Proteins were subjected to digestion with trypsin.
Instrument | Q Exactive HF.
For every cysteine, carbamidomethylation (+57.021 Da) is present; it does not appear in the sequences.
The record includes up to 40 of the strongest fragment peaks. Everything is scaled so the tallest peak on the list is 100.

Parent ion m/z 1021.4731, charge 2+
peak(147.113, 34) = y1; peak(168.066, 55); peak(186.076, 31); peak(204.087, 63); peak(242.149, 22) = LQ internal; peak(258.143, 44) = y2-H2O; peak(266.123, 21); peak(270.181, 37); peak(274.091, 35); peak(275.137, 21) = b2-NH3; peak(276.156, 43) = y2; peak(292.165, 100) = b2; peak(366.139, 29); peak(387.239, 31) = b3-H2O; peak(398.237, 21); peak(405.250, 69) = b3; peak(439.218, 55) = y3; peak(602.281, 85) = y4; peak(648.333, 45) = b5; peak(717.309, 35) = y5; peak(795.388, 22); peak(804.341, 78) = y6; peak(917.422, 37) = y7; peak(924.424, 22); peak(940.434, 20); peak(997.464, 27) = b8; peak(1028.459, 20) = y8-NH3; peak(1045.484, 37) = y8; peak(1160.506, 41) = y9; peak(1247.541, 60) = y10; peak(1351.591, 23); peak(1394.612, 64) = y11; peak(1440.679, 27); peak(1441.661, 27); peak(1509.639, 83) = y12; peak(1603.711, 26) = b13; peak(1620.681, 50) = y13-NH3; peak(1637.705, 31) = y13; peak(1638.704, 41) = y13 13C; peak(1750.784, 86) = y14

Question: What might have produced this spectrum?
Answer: YKLQDFSDQLSDYYEK (0.99)

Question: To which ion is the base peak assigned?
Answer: m/z 292.165 is identified as b2, representing the first 2 residues (YK), charge 1+.

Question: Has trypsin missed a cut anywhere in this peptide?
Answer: 1 found, after K2.